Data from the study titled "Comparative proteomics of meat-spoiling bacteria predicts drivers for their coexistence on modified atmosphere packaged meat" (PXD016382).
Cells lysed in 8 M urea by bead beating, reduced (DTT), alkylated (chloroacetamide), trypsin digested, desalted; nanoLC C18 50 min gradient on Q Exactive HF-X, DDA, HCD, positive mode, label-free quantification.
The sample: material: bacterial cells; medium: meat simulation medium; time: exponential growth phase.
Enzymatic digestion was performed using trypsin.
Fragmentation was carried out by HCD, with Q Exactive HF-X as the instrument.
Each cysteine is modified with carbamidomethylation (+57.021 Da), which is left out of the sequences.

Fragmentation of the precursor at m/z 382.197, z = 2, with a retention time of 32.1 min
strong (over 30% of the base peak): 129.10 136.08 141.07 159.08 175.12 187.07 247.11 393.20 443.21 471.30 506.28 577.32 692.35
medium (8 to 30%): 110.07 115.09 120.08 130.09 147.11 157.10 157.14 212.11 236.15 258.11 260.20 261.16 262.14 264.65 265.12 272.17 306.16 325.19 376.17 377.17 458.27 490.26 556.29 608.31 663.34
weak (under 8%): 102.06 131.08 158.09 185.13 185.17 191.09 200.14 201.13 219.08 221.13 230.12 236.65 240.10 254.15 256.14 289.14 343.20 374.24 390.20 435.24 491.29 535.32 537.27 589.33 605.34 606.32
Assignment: ADALSMR
Confidence: near certain, 99%
Also possible: none
Monoisotopic mass: 762.3694 Da
Explained intensity: 44%
Backbone bonds with an ion: 6 of 6
Measured neutral mass: 762.379 Da
What each peak is: 157.14 is int AL-CO, 158.09 is y1-NH3, 159.08 is a2, 175.12 is y1, 185.13 is int AL, 187.07 is b2, 191.09 is int SM-CO, 201.13 is int LS, 219.08 is int SM, 230.12 is a3, 240.10 is b3-H2O, 258.11 is b3, 289.14 is y2-NH3, 306.16 is y2, 376.17 is y3-NH3, 393.20 is y3, 506.28 is y4, 577.32 is y5, 692.35 is y6